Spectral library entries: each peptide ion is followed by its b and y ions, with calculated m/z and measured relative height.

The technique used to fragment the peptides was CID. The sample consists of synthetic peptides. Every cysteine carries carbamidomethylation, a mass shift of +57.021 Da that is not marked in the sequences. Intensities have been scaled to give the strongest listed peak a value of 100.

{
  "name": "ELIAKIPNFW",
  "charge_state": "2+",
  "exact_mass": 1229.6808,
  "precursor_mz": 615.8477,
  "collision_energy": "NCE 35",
  "Mz": [205.097, 243.134, 352.166, 494.784, 563.261, 668.434, 676.345, 804.440, 875.477, 988.561, 1026.598],
  "ab": [20, 20, 20, 40, 100, 20, 40, 40, 60, 20, 20],
  "assignment": ["y1", "b2", "y2", "y8(2+)", "y4", "b6", "y5", "y6", "y7", "y8", "b9"]
}

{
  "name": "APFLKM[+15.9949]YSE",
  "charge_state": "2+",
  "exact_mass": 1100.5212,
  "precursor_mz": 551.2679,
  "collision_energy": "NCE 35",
  "Mz": [169.097, 235.092, 316.166, 393.689, 398.156, 429.250, 434.225, 467.223, 477.741, 515.749, 557.345, 673.286, 704.380, 786.370, 867.443, 933.439, 954.475, 1030.491],
  "ab": [4, 14, 14, 2, 4, 15, 5, 29, 21, 100, 2, 40, 3, 30, 21, 32, 17, 1],
  "assignment": ["b2", "y2", "b3", "y6(2+)", "y3", "b4", "b7(2+)", "y7(2+)", "b8(2+)", "y8(2+)", "b5", "y5", "b6", "y6", "b7", "y7", "b8", "y8"]
}

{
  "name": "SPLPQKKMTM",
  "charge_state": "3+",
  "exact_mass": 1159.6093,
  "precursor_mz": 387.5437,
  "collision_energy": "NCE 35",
  "Mz": [150.058, 185.092, 251.106, 298.176, 319.672, 326.195, 382.146, 432.228, 455.763, 488.770, 506.286, 510.241, 537.296, 638.336, 863.448],
  "ab": [5, 10, 1, 6, 1, 1, 2, 44, 3, 62, 13, 2, 100, 1, 2],
  "assignment": ["y1", "b2", "y2", "b3", "y5(2+)", "b6(2+)", "y3", "y7(2+)", "b8(2+)", "y8(2+)", "b9(2+)", "y4", "y9(2+)", "y5", "y7"]
}

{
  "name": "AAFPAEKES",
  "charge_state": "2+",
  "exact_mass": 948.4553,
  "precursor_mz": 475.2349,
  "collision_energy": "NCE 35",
  "Mz": [143.081, 235.092, 246.619, 290.150, 330.664, 358.192, 363.187, 387.203, 404.198, 422.714, 439.716, 458.240, 492.230, 563.267, 587.282, 660.320, 715.377, 807.388, 844.420],
  "ab": [2, 4, 3, 26, 15, 8, 3, 4, 85, 17, 4, 22, 3, 4, 4, 100, 3, 8, 11],
  "assignment": ["b2", "y2", "y4(2+)", "b3", "y6(2+)", "b7(2+)", "y3", "b4", "y7(2+)", "b8(2+)", "y8(2+)", "b5", "y4", "y5", "b6", "y6", "b7", "y7", "b8"]
}

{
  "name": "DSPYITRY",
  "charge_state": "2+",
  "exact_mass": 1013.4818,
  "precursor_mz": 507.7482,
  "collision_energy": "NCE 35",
  "Mz": [182.081, 203.066, 338.182, 406.719, 417.211, 439.230, 450.235, 463.182, 552.314, 576.266, 677.314, 715.377, 812.430, 833.415],
  "ab": [7, 2, 3, 100, 12, 13, 2, 2, 6, 5, 1, 3, 6, 11],
  "assignment": ["y1", "b2", "y2", "y6(2+)", "b7(2+)", "y3", "y7(2+)", "b4", "y4", "b5", "b6", "y5", "y6", "b7"]
}

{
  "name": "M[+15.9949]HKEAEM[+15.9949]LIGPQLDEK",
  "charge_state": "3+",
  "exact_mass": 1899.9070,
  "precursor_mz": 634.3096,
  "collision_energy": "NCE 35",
  "Mz": [276.155, 285.102, 316.666, 365.193, 371.663, 391.182, 393.703, 413.197, 445.181, 450.245, 501.723, 504.266, 506.787, 542.239, 558.265, 580.305, 586.776, 613.276, 644.826, 680.345, 699.331, 729.378, 742.319, 744.866, 755.873, 786.399, 808.914, 813.387, 877.443, 889.354, 899.483, 1002.438, 1012.567, 1115.522, 1172.544],
  "ab": [6, 2, 1, 8, 2, 4, 6, 8, 12, 8, 62, 7, 6, 6, 77, 7, 22, 29, 1, 1, 7, 35, 7, 2, 8, 100, 5, 18, 7, 4, 27, 6, 8, 5, 3],
  "assignment": ["y2", "b2", "y5(2+)", "y6(2+)", "b6(2+)", "y3", "y7(2+)", "b3", "b7(2+)", "y8(2+)", "b8(2+)", "y4", "y9(2+)", "b4", "b9(2+)", "y10(2+)", "b10(2+)", "b5", "y11(2+)", "y12(2+)", "b12(2+)", "y6", "b6", "y13(2+)", "b13(2+)", "y7", "y14(2+)", "b14(2+)", "y15(2+)", "b7", "y8", "b8", "y9", "b9", "b10"]
}

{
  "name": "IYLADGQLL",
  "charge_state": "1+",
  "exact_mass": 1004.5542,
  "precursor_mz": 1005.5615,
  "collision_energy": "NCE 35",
  "Mz": [390.239, 461.276, 545.293, 576.303, 616.330, 633.324, 729.414, 761.383, 874.467, 892.477],
  "ab": [2, 3, 5, 11, 10, 2, 15, 42, 100, 2],
  "assignment": ["b3", "b4", "y5", "b5", "y6", "b6", "y7", "b7", "b8", "y8"]
}